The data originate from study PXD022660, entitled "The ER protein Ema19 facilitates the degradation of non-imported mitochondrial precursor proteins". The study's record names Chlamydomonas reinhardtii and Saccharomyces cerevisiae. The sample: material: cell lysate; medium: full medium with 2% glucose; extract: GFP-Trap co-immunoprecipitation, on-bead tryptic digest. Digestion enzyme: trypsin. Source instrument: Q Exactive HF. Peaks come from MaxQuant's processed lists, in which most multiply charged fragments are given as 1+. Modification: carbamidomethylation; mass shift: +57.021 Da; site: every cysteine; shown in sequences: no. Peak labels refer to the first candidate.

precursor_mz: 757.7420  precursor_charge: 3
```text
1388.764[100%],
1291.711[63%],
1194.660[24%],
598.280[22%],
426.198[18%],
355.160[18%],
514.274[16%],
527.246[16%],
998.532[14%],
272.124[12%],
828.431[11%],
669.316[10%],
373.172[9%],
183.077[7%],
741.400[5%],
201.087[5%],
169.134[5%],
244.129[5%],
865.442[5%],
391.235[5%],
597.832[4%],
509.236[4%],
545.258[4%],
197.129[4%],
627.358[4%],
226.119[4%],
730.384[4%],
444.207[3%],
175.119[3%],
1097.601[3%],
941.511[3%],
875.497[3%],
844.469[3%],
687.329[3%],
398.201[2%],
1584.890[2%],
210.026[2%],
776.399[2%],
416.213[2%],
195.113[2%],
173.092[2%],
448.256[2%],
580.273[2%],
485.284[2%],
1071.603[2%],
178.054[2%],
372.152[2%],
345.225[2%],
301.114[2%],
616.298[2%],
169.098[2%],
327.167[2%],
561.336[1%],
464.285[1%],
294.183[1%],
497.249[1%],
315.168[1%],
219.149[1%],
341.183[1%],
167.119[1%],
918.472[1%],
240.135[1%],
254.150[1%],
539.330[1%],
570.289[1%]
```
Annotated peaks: 167.12 is PP-CO internal; 169.10 is AP internal; 169.13 is PV-CO internal; 173.09 is a2; 175.12 is y1; 183.08 is b2-H2O; 195.11 is PP internal; 197.13 is PV internal; 201.09 is b2; 240.14 is AAP internal; 244.13 is a3; 254.15 is PVG internal; 272.12 is b3; 294.18 is PVP internal; 315.17 is ISN internal; 341.18 is TAAP internal; 355.16 is b4-H2O; 373.17 is b4; 391.24 is PVPP internal; 416.21 is a5; 426.20 is b5-H2O; 444.21 is b5; 448.26 is PPPVG internal; 464.29 is PPVGI internal; 497.25 is y4-NH3; 514.27 is y4; 527.25 is b6-H2O; 545.26 is b6; 561.34 is PPPVGI internal; 597.83 is y11++; 598.28 is b7-H2O; 616.30 is b7; 627.36 is y5; 669.32 is b8-H2O; 687.33 is b8; 741.40 is y6; 828.43 is y7; 865.44 is b10-H2O; 941.51 is y8; 998.53 is y9; 1097.60 is y10; 1194.66 is y11; 1291.71 is y12; 1388.76 is y13; 1584.89 is y15
Plausible peptides:
* (ac)-SAATATAAPVPPPVGISNLPNQR, probability 99%
Molecular formula: C99H163N29O32
Precursor mass error: +1.0 ppm
Bond coverage: 18 of 22
Taxon: Saccharomyces cerevisiae
Precursor neutral mass: 2270.204 Da
Residues the ladder does not order: S1-A2, P9-V10, P20-Q22